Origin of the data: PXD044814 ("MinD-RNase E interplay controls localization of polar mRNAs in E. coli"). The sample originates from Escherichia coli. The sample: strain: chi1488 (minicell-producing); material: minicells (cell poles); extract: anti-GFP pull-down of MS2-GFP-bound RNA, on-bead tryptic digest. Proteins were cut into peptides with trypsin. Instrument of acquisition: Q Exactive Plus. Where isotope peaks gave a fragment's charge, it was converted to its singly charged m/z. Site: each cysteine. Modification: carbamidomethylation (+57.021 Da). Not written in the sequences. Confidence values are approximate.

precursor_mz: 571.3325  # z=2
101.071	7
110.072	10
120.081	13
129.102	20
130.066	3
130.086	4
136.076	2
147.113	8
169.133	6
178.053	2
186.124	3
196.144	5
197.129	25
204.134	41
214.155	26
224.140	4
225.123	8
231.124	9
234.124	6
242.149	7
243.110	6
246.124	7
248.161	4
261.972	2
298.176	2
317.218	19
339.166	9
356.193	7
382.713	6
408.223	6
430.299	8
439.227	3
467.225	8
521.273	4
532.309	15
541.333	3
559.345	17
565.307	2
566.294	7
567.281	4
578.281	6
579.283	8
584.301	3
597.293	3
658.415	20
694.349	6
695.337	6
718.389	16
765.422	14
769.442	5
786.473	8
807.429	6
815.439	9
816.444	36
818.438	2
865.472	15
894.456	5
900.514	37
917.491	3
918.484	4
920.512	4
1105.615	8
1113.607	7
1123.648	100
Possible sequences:
1) QLNQVEILGK	99%
Elemental formula: C50H88N14O16
Monoisotopic mass: 1140.6503 Da
Mass error: +0.2 ppm
Matched intensity: 45%
Backbone bonds with an ion: 8 of 9
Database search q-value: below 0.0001
Species: Escherichia coli
Neutral mass: 1140.650 Da
Fragment ions: a1 at 101.071, y1-H2O at 129.102, y1-NH3 at 130.086, y1 at 147.113, y2-H2O at 186.124, y2 at 204.134, a2 at 214.155, b2-H2O at 224.140, b2-NH3 at 225.123, b2 at 242.149, int(NQ) at 243.110, y3 at 317.218, b3-NH3 at 339.166, b3 at 356.193, y4 at 430.299, b4-NH3 at 467.225, y5-H2O at 541.333, y5 at 559.345, b5-H2O at 565.307, b5-NH3 at 566.294, y6 at 658.415, b6-H2O at 694.349, b6-NH3 at 695.337, y7-NH3 at 769.442, y7 at 786.473, b7-H2O at 807.429, y8 at 900.514, b8-H2O at 920.512